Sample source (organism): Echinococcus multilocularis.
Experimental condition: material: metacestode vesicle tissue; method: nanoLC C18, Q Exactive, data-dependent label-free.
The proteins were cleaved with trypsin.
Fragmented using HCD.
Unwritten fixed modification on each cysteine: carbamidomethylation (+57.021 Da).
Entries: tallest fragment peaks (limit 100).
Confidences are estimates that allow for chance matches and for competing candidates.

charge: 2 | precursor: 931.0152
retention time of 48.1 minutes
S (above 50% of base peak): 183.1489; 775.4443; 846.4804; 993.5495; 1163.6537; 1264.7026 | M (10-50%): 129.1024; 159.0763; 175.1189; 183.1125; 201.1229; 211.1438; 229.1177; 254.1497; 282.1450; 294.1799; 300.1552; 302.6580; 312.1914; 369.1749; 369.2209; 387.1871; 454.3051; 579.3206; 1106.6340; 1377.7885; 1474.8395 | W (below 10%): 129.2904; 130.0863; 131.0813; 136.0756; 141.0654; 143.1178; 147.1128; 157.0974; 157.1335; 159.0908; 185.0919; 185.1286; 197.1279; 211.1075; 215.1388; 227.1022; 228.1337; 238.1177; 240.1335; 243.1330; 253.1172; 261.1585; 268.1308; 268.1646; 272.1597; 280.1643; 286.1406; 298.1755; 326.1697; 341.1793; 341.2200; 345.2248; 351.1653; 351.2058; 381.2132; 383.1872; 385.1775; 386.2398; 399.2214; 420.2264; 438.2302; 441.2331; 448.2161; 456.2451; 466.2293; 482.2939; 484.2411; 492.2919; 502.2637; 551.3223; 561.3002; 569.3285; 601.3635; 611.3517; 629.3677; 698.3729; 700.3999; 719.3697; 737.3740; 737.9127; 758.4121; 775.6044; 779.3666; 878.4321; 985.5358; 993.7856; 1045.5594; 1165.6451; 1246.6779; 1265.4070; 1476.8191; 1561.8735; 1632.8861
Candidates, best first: {"EVASPITGLFAPVSFAVR": "confident"}
Elemental formula: C87H137N21O24 | Calculated monoisotopic mass: 1860.0145 Da | Intensity explained: 75% | Bonds covered: 14 of 17 | Order taken from the database: E1-V2, P12-V13, A16-V17
Assigned peaks:
* 993.55 = y9
* 775.44 = y7
* 1264.70 = y12
* 1163.65 = y11
* 846.48 = y8
* 183.15 = internal PI-CO
* 1474.84 = y14
* 201.12 = a2
* 312.19 = internal PIT
* 229.12 = b2
* 1106.63 = y10
* 211.14 = internal PI
* 175.12 = y1
* 282.15 = b3-H2O
* 294.18 = internal PIT-H2O
* 579.32 = y5
* 300.16 = b3
* 159.08 = internal AS
* 1377.79 = y13
* 369.17 = b4-H2O
* 387.19 = b4
* 211.11 = b2-H2O
* 482.29 = internal PITGL
* 298.18 = internal SPI
* 758.41 = y7-NH3
* 272.16 = a3
* 131.08 = internal AS-CO
* 185.09 = internal SP
* 215.14 = internal IT
* 466.23 = b5-H2O
* 141.07 = internal AS-H2O
* 484.24 = b5
* 345.22 = y3
* 157.10 = internal SP-CO
* 629.37 = internal PITGLF
* 197.13 = internal PV
* 456.25 = a5
* 1561.87 = y15
* 502.26 = internal PVSFA
* 399.22 = internal SPIT
* 261.16 = internal LF
* 280.16 = internal SPI-H2O
* 492.29 = y4
* 698.37 = b7
* 268.16 = internal APV